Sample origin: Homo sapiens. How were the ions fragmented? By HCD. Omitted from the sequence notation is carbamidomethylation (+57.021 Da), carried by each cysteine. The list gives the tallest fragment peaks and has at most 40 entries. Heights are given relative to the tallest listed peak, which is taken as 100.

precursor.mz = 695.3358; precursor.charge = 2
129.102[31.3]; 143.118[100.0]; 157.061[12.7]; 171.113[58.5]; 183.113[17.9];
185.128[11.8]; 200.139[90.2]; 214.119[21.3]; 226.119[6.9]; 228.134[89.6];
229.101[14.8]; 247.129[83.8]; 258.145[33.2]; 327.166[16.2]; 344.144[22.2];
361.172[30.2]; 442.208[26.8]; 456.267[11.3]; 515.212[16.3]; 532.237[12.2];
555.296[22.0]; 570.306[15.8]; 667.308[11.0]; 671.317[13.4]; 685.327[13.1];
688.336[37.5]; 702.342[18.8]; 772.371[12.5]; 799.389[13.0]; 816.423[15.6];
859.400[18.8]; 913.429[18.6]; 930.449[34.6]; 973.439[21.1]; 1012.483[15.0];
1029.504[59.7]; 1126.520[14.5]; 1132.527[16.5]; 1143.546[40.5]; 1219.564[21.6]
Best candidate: GLSSDNKPMVNLD (99%)
Error: -2.5 ppm; Share of listed intensity explained: 74%; Backbone bonds with an ion: 7 of 12; Protein: SAP domain-containing ribonucleoprotein (SARNP, P82979); Protein positions: 136-148; Order not fixed by the main ion series: G1-L2, S4-N6, M9-V10, L12-D13
Annotation:
| m/z | ion |
|---|---|
| 247.129 | y2 |
| 361.172 | y3 |
| 688.336 | y6 |
| 816.423 | y7 |
| 1132.527 | y10 |
| 1219.564 | y11 |
| 171.113 | b2 |
| 258.145 | b3 |
| 702.342 | b7 |
| 799.389 | b8 |
| 1029.504 | b10 |
| 1143.546 | b11 |
| 344.144 | y3-NH3 |
| 327.166 | b4-H2O |
| 1012.483 | b10-NH3 |
| 1126.520 | b11-NH3 |
| 143.118 | a2 |
| 200.139 | internal-NL-CO |
| 214.119 | internal-VN |
| 228.134 | internal-NL |
| 229.101 | internal-PM |
| 456.267 | internal-KPMV |
| 555.296 | internal-PMVNL |